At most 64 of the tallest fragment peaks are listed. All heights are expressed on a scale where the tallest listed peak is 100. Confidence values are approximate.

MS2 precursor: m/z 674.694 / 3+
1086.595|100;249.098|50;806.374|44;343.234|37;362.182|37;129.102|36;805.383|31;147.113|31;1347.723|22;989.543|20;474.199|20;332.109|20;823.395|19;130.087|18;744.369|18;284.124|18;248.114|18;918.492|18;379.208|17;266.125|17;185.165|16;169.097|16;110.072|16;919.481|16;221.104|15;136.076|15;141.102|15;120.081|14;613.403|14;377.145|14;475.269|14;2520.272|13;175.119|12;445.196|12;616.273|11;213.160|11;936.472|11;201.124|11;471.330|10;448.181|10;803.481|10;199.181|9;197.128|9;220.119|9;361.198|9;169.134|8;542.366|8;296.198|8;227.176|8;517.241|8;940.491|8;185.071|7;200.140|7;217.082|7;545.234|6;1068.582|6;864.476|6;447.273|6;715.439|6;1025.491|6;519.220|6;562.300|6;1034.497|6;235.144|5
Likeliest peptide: QHLLSEDLPADW[Trp->Kynurenin]AAKPVK
Certainty: highly likely, 90%
Chemical formula: C91H144N24O28 | Bonds covered: 11 of 17 | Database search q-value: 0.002 | Measured neutral mass: 2021.060 Da | Residues whose order the peaks leave open: Q1-H2, L4-D7, A10-D11, P16-V17
Matched peaks:
y1 +K	147.113
y3 +PV	343.234
y4 +K	471.330
y5 +A	542.366
y6 +A	613.403
y7 +W[Trp->Kynurenin]	803.481
y9 +AD	989.543
y10 +P	1086.595
b2 +QH	266.125
b3 +L	379.208
b7	823.395
b8 +L	936.472
y1-H2O	129.102
y1-NH3	130.087
y10-H2O	1068.582
b2-H2O	248.114
b2-NH3	249.098
b3-H2O	361.198
b3-NH3	362.182
b4-NH3	475.269
b5-NH3	562.300
b7-H2O	805.383
b7-NH3	806.374
internal-PA-CO	141.102
internal-PA	169.097
internal-PV-CO	169.134
internal-PV	197.128
internal-LL-CO	199.181
internal-AK	200.140
internal-LS	201.124
internal-SE	217.082
internal-LL	227.176
internal-PAD	284.124
internal-SED	332.109
internal-ADW[Trp->Kynurenin]	377.145
internal-LSED	445.196
internal-ADW[Trp->Kynurenin]A	448.181
internal-PADW[Trp->Kynurenin]	474.199
internal-PADW[Trp->Kynurenin]A	545.234
internal-PADW[Trp->Kynurenin]AA	616.273
immonium H	110.072

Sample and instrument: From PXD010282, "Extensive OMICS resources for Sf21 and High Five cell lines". The study's record names Spodoptera frugiperda and Trichoplusia ni. The sample: strain: Sf21; material: cells; extract: tryptic peptides, high pH reversed-phase prefractionated; method: MaxQuant Andromeda peak list, HCD FTMS. Enzyme: trypsin. Fragment peaks have been charge-reduced to 1+ wherever their charge could be determined.